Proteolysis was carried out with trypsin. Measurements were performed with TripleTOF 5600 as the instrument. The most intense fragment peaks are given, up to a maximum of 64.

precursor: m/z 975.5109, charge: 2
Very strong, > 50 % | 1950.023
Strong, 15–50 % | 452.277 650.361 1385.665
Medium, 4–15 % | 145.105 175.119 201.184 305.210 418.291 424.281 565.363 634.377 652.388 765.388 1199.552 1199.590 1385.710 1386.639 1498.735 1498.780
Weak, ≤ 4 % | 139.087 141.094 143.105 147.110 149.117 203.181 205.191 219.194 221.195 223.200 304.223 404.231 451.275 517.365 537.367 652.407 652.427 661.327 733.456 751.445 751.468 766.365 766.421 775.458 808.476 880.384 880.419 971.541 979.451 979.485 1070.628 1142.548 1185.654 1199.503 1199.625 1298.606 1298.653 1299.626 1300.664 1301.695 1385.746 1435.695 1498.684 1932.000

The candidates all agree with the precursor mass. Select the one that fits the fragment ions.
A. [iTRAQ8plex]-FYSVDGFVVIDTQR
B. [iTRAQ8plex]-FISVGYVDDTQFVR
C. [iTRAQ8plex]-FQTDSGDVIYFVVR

B ([iTRAQ8plex]-FISVGYVDDTQFVR). Counting the matched b and y ions gives 4 for A, 19 for B and 3 for C.

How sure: secure, 99%
Annotated peaks: 175.119 = y(1) +R, 650.361 = y(5), 765.388 = y(6) +D, 880.419 = y(7) +D, 979.485 = y(8) +V, 1142.548 = y(9) +Y, 1199.552 = y(10) +G, 1298.653 = y(11) +V, 1385.665 = y(12) +S, 1498.735 = y(13) +I, 452.277 = b(1) +[iTRAQ8plex]-F, 565.363 = b(2) +I, 652.388 = b(3) +S, 751.468 = b(4) +V, 808.476 = b(5) +G, 971.541 = b(6) +Y, 1070.628 = b(7) +V, 1185.654 = b(8) +D, 1300.664 = b(9) +D, 404.231 = y(3)-NH3, 634.377 = b(3)-H2O, 733.456 = b(4)-H2O, 424.281 = a(1), 537.367 = a(2), 1950.023 = precursor, 305.210 = whole tag